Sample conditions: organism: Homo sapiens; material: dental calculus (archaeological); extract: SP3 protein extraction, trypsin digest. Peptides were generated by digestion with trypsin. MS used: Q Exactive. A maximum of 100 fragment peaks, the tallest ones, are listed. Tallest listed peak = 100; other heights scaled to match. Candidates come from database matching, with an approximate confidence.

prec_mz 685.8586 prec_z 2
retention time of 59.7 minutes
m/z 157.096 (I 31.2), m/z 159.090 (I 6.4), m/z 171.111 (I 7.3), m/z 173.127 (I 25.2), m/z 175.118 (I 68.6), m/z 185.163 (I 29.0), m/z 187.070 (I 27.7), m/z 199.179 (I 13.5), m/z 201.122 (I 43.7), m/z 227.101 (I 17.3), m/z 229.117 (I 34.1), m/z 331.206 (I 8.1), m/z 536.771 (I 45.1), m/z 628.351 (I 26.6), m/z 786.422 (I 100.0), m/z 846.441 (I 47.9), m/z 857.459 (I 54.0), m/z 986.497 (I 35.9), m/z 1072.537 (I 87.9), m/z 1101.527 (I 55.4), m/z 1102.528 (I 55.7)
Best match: GVLDEATGPWGIR (confidence 0.99)
Monoisotopic mass: 1369.6990 Da | Precursor error: +2.6 ppm | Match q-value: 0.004 | Neutral mass: 1369.703 Da
Identified fragments: b2 = 157.096 | immonium W = 159.090 | int. GI = 171.111 | y1 = 175.118 | int. LD-CO = 201.122 | int. LD = 229.117 | y5 = 628.351 | y7 = 786.422 | y8 = 857.459 | y9 = 986.497 | y10 = 1101.527 | y10 iso1 = 1102.528